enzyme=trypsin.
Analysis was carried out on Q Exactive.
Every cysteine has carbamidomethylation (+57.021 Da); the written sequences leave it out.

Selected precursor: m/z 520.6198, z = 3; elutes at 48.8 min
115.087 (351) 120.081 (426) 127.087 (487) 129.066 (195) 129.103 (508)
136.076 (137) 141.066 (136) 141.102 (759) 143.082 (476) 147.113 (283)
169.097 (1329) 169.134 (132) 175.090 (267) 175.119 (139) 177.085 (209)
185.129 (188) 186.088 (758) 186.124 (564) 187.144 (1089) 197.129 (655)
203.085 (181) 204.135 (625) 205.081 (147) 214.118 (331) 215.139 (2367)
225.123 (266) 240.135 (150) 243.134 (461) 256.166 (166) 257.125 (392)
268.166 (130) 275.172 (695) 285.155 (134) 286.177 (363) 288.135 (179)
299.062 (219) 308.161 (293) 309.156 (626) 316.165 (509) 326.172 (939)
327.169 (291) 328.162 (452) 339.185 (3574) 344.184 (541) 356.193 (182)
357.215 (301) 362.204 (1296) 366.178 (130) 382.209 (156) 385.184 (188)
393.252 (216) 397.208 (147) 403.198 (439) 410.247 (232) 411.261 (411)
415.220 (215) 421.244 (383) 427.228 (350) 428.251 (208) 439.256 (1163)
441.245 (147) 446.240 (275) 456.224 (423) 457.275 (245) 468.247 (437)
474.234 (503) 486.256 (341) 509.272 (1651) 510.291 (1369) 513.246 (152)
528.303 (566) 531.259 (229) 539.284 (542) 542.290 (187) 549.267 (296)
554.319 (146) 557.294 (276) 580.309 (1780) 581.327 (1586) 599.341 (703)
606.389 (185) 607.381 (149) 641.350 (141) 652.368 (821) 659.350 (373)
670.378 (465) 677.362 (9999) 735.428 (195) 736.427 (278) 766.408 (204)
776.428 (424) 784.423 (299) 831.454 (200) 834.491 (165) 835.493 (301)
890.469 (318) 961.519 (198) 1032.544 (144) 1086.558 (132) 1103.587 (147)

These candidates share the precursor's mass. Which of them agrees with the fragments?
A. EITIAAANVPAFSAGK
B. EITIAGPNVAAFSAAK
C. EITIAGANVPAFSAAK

A, EITIAAANVPAFSAGK.

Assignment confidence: confident, 99%
Marked peaks: 115.09: int AA-CO | 120.08: imm. F | 129.07: int AG | 129.10: y1-H2O | 141.10: int PA-CO | 143.08: int AA | 147.11: y1 | 169.10: int PA | 169.13: int VP-CO | 185.13: int IA | 186.09: int AN | 186.12: y2-H2O | 197.13: int VP | 204.14: y2 | 214.12: int NV | 215.14: a2 | 225.12: b2-H2O | 243.13: b2 | 256.17: int IAA | 257.13: int AAN | 268.17: int VPA | 275.17: y3 | 285.16: int ANV | 286.18: int TIA | 316.17: int PAF | 326.17: b3-H2O | 327.17: b3-H2O isotope | 328.16: int AAAN | 339.19: y7++ | 344.18: b3 | 356.19: int AANV | 357.22: int TIAA | 362.20: y4 | 382.21: int ANVP | 403.20: int PAFS | 439.26: b4-H2O | 474.23: int PAFSA | 509.27: y5 | 510.29: b5-H2O | 528.30: b5 | 531.26: int PAFSAG | 580.31: y6 | 581.33: b6-H2O | 599.34: b6 | 652.37: b7-H2O | 670.38: b7 | 677.36: y7 | 766.41: b8-H2O | 776.43: y8 | 784.42: b8 | 890.47: y9 | 961.52: y10 | 1032.54: y11 | 1086.56: y12-NH3 | 1103.59: y12